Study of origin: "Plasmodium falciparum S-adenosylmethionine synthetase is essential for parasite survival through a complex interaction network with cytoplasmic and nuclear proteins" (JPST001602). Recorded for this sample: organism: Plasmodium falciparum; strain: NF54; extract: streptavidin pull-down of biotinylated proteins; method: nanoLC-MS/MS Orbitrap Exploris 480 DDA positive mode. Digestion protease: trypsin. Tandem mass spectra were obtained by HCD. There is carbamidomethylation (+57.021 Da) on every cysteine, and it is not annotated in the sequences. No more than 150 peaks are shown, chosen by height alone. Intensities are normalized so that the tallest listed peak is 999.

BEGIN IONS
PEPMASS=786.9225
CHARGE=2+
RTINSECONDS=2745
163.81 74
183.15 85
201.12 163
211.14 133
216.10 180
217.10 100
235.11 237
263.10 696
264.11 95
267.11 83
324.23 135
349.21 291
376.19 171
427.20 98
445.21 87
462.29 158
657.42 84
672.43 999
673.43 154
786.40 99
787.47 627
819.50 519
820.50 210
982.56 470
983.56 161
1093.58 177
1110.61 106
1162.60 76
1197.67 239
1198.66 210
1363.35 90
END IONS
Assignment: FDLSQYFPLLTTK
Confidence: 99%
Close rivals: none
Modifications: none; Chemical formula: C76H113N15O21; Theoretical neutral mass: 1571.8235 Da; Mass error: +4.4 ppm; Share of listed intensity explained: 74%; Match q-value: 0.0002
What each peak is:
349.21 y3+ +TTK
462.29 y4+ +L
672.43 y6+ +PL
819.50 y7+ +F
982.56 y8+ +Y
1197.67 y10+ +SQ
263.10 b2+ +FD
376.19 b3+ +L
445.21 b4-H2O+
235.11 a2+
183.15 int PL-CO
201.12 int LS
211.14 int PL
216.10 int SQ
324.23 int PLL
264.11 b2+ iso1
673.43 y6+ iso1
820.50 y7+ iso1
983.56 y8+ iso1